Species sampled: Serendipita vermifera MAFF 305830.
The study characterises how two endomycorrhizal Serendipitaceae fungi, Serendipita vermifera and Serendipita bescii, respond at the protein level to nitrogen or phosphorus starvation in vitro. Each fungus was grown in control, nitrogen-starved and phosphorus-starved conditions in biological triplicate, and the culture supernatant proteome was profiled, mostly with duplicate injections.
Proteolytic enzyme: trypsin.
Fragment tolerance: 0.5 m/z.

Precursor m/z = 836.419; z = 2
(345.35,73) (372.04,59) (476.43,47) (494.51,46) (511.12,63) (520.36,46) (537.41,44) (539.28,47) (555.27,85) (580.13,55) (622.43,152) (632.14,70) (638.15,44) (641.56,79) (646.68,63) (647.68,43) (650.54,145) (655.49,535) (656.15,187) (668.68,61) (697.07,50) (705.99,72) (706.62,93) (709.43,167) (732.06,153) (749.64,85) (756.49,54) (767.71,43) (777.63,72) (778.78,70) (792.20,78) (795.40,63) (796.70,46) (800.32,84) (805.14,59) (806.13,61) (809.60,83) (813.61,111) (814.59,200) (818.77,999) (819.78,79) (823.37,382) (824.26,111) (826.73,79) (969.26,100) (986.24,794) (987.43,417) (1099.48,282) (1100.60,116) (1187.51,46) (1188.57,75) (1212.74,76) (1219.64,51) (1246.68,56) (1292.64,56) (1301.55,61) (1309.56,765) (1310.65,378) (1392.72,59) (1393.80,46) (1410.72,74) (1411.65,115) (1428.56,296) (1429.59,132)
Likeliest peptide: SSTSPLLYNSSYQPK - fair, 75% / SSSTPLLYNSSYQPK - speculative, 10%
More than one sequence is compatible with the scan.
Measured neutral mass: 1670.823 Da
Fragment ions, assuming the first: y3 = 372.04, b6-H2O = 555.27, y5 = 622.43, y11++ = 655.49, y6 = 709.43, y13++ = 749.64, y7 = 823.37, y7 M+1 = 824.26, y8-NH3 = 969.26, y8 = 986.24, y8 M+1 = 987.43, y9 = 1099.48, y9 M+1 = 1100.60, y10 = 1212.74, y11-NH3 = 1292.64, y11 = 1309.56, y11 M+1 = 1310.65, b13-H2O = 1410.72, b13-NH3 = 1411.65, b13 = 1428.56, b13 M+1 = 1429.59